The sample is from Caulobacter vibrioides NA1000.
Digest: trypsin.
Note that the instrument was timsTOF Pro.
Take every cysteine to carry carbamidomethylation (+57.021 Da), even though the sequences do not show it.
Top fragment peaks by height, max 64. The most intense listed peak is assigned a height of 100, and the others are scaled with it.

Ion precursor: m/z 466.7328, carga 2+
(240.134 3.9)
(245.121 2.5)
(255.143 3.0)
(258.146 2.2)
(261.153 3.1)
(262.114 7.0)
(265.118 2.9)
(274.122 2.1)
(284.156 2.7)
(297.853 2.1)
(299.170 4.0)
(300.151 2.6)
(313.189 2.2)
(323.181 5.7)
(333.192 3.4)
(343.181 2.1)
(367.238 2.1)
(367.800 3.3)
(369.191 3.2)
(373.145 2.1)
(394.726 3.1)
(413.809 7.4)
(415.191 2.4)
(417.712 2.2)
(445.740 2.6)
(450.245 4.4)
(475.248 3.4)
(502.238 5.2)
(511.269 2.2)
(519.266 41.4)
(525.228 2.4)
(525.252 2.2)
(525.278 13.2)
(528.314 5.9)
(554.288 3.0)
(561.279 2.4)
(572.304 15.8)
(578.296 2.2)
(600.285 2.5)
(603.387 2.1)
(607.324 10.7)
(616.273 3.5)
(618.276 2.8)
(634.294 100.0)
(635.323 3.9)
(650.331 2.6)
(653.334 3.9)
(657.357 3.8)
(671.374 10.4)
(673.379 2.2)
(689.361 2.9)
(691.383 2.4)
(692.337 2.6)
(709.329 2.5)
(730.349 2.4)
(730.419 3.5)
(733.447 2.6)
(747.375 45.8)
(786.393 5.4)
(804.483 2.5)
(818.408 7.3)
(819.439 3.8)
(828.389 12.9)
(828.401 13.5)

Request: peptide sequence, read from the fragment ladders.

The precursor sits at m/z 466.7328 with charge 2+, so the neutral mass is 931.451 Da.

From the C-terminus, the y series, with water plus one proton (19.018) as its origin:
y? 333.192: +314.174 = maybe K + W; order not shown
y? 519.266: +186.074 = W
y? 634.294: +115.028 = D
y? 747.375: +113.081 = L/I
y? 818.408: +71.033 = A
From: last y ion; to: whole peptide (MH+); difference: 114.05 = N

In the b series, reading runs from the N-terminus and begins at a proton (1.007):
b? 299.170: +298.163 = a stretch that the mass alone does not identify
b? 600.285: +301.115 = maybe D + W; order not shown
From the last b ion up to MH+ less water: 314.16 = maybe K + W; order not shown

Sequence with mass gaps: NALDW<314.174>. I and L are not distinguished.

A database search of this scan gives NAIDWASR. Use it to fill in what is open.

314.174 Da is ASR, whose residues add up to 314.170.
Peptide mass: 931.451 Da (calculated).

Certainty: 99%
Peak annotations: y2-17 = 245.121, b3 = 299.170, y3 = 333.192, y4-17 = 502.238, y4 = 519.266, b5 = 600.285, y5-18 = 616.273, y5 = 634.294, y6-17 = 730.349, y6 = 747.375, y7 = 818.408